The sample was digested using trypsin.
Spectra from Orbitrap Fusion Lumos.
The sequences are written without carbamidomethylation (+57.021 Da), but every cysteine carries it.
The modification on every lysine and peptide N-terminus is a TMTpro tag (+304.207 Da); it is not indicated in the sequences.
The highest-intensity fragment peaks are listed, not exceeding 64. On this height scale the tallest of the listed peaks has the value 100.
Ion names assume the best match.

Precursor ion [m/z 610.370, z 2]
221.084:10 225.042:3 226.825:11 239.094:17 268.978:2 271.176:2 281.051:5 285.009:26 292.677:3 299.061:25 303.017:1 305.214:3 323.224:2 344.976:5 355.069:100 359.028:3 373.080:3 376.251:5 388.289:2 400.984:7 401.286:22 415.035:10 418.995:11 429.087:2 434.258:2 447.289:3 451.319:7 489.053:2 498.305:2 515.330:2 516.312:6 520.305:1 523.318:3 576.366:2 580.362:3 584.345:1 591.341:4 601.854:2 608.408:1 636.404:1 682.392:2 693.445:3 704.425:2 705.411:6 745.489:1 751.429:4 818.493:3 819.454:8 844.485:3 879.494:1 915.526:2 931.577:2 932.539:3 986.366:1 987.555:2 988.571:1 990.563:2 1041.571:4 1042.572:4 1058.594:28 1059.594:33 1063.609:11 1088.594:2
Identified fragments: y3+ +LIR at 401.29, y4+ +N(+0.98) at 516.31, y8+ at 844.49, b1+ +A at 376.25, b3+ +GS at 520.31, b4+ +A at 591.34, b5+ +L at 704.43, b6+ +N(+0.98) at 819.45, b7+ +L at 932.54, y2-NH3+ at 271.18, y4-H2O+ at 498.31, p-NH3++ at 601.85, cleaved tag at 305.21
Interpretation: AGSALN(+0.98)LIR [moderate]
Measured neutral mass: 1218.725 Da